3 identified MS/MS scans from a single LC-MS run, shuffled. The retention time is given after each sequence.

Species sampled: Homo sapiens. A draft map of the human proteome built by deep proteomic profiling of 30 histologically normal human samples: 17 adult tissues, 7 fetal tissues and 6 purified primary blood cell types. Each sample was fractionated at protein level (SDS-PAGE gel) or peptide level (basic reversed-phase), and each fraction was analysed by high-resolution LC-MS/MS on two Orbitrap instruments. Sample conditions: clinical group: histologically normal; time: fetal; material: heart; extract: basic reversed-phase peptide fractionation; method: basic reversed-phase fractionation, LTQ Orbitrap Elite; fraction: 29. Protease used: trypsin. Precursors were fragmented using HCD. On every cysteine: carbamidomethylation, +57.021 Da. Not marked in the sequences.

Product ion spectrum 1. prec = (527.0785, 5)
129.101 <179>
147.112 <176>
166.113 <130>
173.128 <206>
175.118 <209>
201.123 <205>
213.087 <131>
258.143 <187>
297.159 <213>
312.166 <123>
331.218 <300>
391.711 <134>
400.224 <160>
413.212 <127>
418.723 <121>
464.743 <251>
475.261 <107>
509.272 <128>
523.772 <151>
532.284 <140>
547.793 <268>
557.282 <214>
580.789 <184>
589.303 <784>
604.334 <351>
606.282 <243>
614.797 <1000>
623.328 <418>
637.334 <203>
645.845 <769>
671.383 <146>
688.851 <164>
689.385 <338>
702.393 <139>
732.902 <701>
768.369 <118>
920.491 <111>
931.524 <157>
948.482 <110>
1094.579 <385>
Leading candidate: KGRDTLQEANDILNNLKDFDRR
Reliability: confident, 99%
Annotated peaks:
- 175.118: y(1)
- 331.218: y(2)
- 166.113: y(2)^2+
- 297.159: y(4)^2+
- 418.723: y(6)^2+
- 475.261: y(7)^2+
- 532.284: y(8)^2+
- 589.303: y(9)^2+
- 645.845: y(10)^2+
- 702.393: y(11)^2+
- 671.383: b(6)
- 400.224: b(7)^2+
- 464.743: b(8)^2+
- 557.282: b(10)^2+
- 614.797: b(11)^2+
- 523.772: y(8)-NH3^2+
- 580.789: y(9)-NH3^2+
- 637.334: y(10)-NH3^2+
- 391.711: b(7)-NH3^2+
- 606.282: b(11)-NH3^2+
Elution time: 51.6 minutes

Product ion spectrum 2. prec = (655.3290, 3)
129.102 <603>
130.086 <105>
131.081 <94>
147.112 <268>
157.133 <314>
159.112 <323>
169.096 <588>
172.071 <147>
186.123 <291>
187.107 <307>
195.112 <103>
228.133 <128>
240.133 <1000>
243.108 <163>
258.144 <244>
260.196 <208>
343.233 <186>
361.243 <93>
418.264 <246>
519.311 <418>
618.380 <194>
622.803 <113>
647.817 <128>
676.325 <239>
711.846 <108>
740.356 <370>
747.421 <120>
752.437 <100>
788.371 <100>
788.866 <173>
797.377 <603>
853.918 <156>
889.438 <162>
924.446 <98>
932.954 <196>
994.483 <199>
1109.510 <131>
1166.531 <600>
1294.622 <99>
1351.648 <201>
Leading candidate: VSAINGAGKGDSCEVTGTIK
Reliability: confident, 99%
Annotated peaks:
- 147.112: y(1)
- 260.196: y(2)
- 361.243: y(3)
- 418.264: y(4)
- 519.311: y(5)
- 618.380: y(6)
- 747.421: y(7)
- 994.483: y(9)
- 1109.510: y(10)
- 1166.531: y(11)
- 1294.622: y(12)
- 647.817: y(12)^2+
- 1351.648: y(13)
- 676.325: y(13)^2+
- 711.846: y(14)^2+
- 740.356: y(15)^2+
- 797.377: y(16)^2+
- 853.918: y(17)^2+
- 889.438: y(18)^2+
- 932.954: y(19)^2+
- 187.107: b(2)
- 258.144: b(3)
- 129.102: y(1)-H2O
- 130.086: y(1)-NH3
- 343.233: y(3)-H2O
- 788.371: y(16)-H2O^2+
- 788.866: y(16)-NH3^2+
- 924.446: y(19)-NH3^2+
- 169.096: b(2)-H2O
- 240.133: b(3)-H2O
- 159.112: a(2)
- 172.071: internal NG
- 186.123: internal GK
- 228.133: internal IN
- 243.108: internal NGA
Elution time: 30.1 minutes

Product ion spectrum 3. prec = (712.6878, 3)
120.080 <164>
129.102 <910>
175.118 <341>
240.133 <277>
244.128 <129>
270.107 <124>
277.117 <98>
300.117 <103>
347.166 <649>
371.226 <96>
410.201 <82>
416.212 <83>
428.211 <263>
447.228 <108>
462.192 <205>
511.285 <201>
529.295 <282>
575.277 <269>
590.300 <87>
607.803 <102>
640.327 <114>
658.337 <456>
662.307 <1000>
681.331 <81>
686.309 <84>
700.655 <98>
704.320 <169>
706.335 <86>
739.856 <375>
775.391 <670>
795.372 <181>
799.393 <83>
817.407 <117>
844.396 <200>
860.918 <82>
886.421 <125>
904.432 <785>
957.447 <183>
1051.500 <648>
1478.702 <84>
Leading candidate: GTEKLEPSDKFEISIDGDR
Reliability: confident, 99%
Annotated peaks:
- 175.118: y(1)
- 347.166: y(3)
- 462.192: y(4)
- 575.277: y(5)
- 662.307: y(6)
- 775.391: y(7)
- 904.432: y(8)
- 1051.500: y(9)
- 590.300: y(10)^2+
- 1478.702: y(13)
- 739.856: y(13)^2+
- 860.918: y(15)^2+
- 416.212: b(4)
- 529.295: b(5)
- 658.337: b(6)
- 957.447: b(9)
- 681.331: b(12)^2+
- 886.421: y(8)-H2O
- 795.372: y(14)-H2O^2+
- 270.107: b(3)-H2O
- 511.285: b(5)-H2O
- 640.327: b(6)-H2O
- 607.803: b(11)-H2O^2+
- 244.128: internal DK
- 277.117: internal FE
- 300.117: internal PSD
- 371.226: internal EKL
- 428.211: internal PSDK
- 704.320: internal PSDKFE
- 120.080: immonium F
Elution time: 39.4 minutes